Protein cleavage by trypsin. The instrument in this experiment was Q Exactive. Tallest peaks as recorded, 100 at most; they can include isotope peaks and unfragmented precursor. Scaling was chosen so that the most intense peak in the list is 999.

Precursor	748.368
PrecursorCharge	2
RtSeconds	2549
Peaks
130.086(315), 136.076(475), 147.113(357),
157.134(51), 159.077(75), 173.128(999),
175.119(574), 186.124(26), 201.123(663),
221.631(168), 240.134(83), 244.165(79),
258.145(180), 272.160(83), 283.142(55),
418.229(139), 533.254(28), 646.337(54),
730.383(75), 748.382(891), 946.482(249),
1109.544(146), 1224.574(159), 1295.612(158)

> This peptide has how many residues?
Residues: 14.

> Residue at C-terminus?
K, that is, lysine.

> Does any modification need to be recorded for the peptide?
Modifications to report: none.

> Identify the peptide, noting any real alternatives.
1. SLADYGDKLDAAEK, 99%

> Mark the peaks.
173.128 a2; 201.123 b2; 136.076 Imm-Y; 147.113 y1; 130.086 y1-NH3; 946.482 y9; 258.145 y2-H2O; 1224.574 y11; 1295.612 y12; 1109.544 y10; 418.229 y4; 272.160 b3; 244.165 a3; 646.337 y6; 533.254 y5

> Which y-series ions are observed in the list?
y1, y4, y5, y6, y9, y10, y11 and y12.

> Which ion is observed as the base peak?
At m/z 173.128: a2, corresponding to the first 2 residues (SL), charge 1+, minus CO.